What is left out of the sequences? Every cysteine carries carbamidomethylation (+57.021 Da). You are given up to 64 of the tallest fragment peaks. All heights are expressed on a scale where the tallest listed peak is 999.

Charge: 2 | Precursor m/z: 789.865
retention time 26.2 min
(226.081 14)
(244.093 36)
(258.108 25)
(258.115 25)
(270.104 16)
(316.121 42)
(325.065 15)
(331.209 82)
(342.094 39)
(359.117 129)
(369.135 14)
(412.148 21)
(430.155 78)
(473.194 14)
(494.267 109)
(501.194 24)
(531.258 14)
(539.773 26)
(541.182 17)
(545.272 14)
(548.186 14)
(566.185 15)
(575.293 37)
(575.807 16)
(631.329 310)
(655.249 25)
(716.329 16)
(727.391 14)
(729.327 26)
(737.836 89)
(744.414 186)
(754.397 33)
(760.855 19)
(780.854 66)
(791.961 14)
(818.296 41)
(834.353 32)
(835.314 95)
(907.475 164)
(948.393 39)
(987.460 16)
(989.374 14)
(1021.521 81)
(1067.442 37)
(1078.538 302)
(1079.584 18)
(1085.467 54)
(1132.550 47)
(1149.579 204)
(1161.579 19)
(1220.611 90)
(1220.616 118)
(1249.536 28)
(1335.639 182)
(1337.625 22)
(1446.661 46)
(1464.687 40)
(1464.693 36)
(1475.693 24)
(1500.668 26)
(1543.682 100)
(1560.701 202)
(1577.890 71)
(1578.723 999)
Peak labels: 331.209 [y3], 494.267 [y4], 631.329 [y5], 744.414 [y6], 907.475 [y7], 1021.521 [y8], 1078.538 [y9], 539.773 [y9++], 1149.579 [y10], 575.293 [y10++], 1220.616 [y11], 1335.639 [y12], 1464.687 [y13], 244.093 [b2], 359.117 [b3], 430.155 [b4], 501.194 [b5], 835.314 [b8], 948.393 [b9], 1085.467 [b10], 727.391 [y6-NH3], 531.258 [y9-NH3++], 1132.550 [y10-NH3], 1446.661 [y13-H2O], 226.081 [b2-H2O], 342.094 [b3-NH3], 412.148 [b4-H2O], 541.182 [b6-NH3], 818.296 [b8-NH3], 1067.442 [b10-H2O], 780.854 [p-H2O++], 1578.723 [p], 258.108 [int DAA]
Top candidate: NEDAAGNYIHYGVR [99%]
Chemical formula: C68H99N21O23 | Calculated monoisotopic mass: 1577.7223 Da | Bond coverage: 11 of 13 | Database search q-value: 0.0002 | Protein match: Transketolase 1 (tktA, P27302) | Stretches of unproven order: G12-R14

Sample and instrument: The study's record names Saccharomyces cerevisiae and Escherichia coli str. K-12 substr. W3110. Sample conditions: extract: newly synthesised protein eluate (amino acid-blocked streptavidin beads). Proteolysis: trypsin. MS instrument: Bruker Daltonics timsTOF series.